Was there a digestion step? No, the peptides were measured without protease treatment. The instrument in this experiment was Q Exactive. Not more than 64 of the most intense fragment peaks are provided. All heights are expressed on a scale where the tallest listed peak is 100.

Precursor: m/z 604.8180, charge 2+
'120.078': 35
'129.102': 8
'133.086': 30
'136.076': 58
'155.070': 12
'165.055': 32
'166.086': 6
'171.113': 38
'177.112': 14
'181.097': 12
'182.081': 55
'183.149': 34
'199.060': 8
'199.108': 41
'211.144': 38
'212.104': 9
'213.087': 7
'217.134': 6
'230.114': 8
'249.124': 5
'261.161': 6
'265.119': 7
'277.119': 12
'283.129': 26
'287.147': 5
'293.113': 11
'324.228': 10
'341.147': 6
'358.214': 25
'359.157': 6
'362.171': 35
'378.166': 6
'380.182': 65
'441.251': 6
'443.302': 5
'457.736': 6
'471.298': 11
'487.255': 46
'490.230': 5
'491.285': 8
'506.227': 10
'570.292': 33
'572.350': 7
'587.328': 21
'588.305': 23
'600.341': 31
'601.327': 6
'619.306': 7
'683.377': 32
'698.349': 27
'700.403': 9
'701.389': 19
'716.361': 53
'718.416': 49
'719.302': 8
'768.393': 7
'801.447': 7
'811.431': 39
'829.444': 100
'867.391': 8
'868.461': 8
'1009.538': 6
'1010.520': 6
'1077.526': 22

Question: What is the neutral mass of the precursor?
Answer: In daltons, 1207.621, from (m/z − 1.00728) × 2.

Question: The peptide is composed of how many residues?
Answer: Number of residues: 10.

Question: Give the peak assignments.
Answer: 136.076: Y immonium, 171.113: internal PT-CO, 181.097: internal PT-H2O, 182.081: y1, 183.149: a2, 199.108: internal PT, 211.144: b2, 212.104: internal TQ-H2O, 230.114: internal TQ, 249.124: internal FE-CO, 261.161: internal LF, 265.119: y2-H2O, 277.119: internal FE, 283.129: y2, 324.228: b3, 341.147: internal ETQ-H2O, 358.214: internal PLF, 359.157: internal ETQ, 362.171: y3-H2O, 378.166: internal FET, 380.182: y3, 443.302: a4, 471.298: b4, 487.255: internal PLFE, 490.230: y4-H2O, 506.227: internal FETQ, 588.305: internal PLFET, 600.341: b5, 683.377: b6-H2O, 701.389: b6, 716.361: internal PLFETQ, 801.447: a7, 811.431: b7-H2O, 829.444: b7, 867.391: y7-H2O, 1009.538: b9-H2O, 1010.520: b9-NH3, 1077.526: y9-H2O

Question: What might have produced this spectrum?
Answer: IPLFETQPTY - confident